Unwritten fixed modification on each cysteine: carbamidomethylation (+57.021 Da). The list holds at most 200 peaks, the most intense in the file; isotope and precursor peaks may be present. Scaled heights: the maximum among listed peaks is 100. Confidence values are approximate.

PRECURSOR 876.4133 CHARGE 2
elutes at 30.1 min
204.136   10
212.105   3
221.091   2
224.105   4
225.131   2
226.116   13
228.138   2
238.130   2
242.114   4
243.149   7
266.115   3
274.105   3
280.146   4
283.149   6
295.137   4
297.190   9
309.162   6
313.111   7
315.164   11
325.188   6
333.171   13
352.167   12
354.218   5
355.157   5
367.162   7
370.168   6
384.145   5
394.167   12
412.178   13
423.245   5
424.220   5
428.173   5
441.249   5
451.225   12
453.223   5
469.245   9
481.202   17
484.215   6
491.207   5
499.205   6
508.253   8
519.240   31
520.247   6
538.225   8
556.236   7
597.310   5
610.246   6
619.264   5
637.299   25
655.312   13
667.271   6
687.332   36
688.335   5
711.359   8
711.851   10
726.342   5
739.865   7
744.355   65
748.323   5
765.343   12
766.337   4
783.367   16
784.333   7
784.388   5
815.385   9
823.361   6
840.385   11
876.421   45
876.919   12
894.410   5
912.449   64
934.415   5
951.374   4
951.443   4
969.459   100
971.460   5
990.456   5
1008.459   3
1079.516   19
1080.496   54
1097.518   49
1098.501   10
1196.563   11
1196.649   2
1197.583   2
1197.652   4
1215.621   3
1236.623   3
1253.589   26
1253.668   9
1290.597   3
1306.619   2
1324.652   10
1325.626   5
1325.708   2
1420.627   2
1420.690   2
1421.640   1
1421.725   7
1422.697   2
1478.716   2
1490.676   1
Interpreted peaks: 204.136 (y2); 224.105 (int(SGP-H2O)); 226.116 (int(GPA)); 242.114 (int(SGP)); 274.105 (b3); 313.111 (b4-H2O); 315.164 (y3-H2O); 325.188 (int(PAGV)); 333.171 (y3); 428.173 (b5); 481.202 (b6-H2O); 519.240 (y5); 520.247 (y5 M+1); 538.225 (b7-H2O); 556.236 (b7); 637.299 (b8-H2O); 655.312 (b8); 687.332 (y7); 688.335 (y7 M+1); 711.359 (y16^2); 726.342 (y8-H2O); 739.865 (y17^2); 744.355 (y8); 765.343 (b9-H2O); 766.337 (b9-NH3); 783.367 (b9); 815.385 (y9); 823.361 (b10-NH3); 840.385 (b10); 912.449 (y10); 951.443 (y11-H2O); 969.459 (y11); 990.456 (b12-H2O); 1008.459 (b12); 1079.516 (y12-H2O); 1080.496 (y12-NH3); 1097.518 (y12); 1253.589 (y14); 1290.597 (b16); 1306.619 (y15-H2O); 1324.652 (y15); 1421.725 (y16); 1478.716 (y17)
Best candidate: GESGPAGVQGPAGPAGEEGK
Estimated confidence: near certain
Lower-ranked matches: none
Molecular formula: C72H114N22O29 | Calculated mass: 1750.8122 Da | Precursor error: -0.1 ppm | Share of listed intensity explained: 66% | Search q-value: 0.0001

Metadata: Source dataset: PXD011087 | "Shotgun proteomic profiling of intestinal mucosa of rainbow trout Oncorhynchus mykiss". Species: Oncorhynchus mykiss. Sample conditions: material: posterior intestinal mucosa; treatment: mock exposure (sterile tryptic soya broth); time: 3 days post exposure; extract: FASP tryptic digest. Protease for the digest: trypsin. Mass spectrometer used: TripleTOF 5600.